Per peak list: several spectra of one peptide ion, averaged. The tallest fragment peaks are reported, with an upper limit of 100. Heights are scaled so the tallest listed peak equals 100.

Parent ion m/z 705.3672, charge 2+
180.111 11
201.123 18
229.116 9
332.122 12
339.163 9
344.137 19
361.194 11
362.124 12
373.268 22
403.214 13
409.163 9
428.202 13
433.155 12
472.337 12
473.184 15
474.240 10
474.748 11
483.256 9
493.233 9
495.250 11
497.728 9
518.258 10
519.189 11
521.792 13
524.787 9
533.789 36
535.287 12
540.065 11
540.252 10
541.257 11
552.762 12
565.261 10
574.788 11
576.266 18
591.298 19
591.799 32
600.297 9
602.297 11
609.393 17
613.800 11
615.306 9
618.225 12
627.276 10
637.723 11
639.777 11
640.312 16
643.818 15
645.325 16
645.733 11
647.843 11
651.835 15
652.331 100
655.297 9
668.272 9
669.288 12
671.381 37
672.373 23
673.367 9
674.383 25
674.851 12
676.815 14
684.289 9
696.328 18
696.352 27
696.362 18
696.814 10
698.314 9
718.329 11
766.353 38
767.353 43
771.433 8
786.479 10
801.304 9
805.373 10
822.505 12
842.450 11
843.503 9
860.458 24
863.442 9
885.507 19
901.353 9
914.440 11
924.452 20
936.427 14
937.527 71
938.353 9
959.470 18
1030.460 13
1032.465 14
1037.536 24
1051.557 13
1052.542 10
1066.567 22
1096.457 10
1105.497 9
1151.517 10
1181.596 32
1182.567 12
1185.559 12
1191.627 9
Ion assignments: a2 (201.123) | b2 (229.116) | b3 (344.137) | y3 (373.268) | y4 (472.337) | b4 (473.184) | y10-H2O++ (524.787) | y10++ (533.789) | y11++ (591.298) | y5 (609.393) | y12++ (647.843) | p-H2O++ (696.362) | b8 (801.304) | y8 (822.505) | y9 (937.527) | b9 (938.353) | y10 (1066.567) | y11 (1181.596)
Likeliest peptide: DLDEN(deam)GGVHVLLK
How sure: 0.99
Runners-up: none
Theoretical neutral mass: 1408.7198 Da; Intensity explained: 23%; Backbone bonds with an ion: 8 of 12

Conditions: Sample origin: Zea mays. The experiment used CID for fragmentation.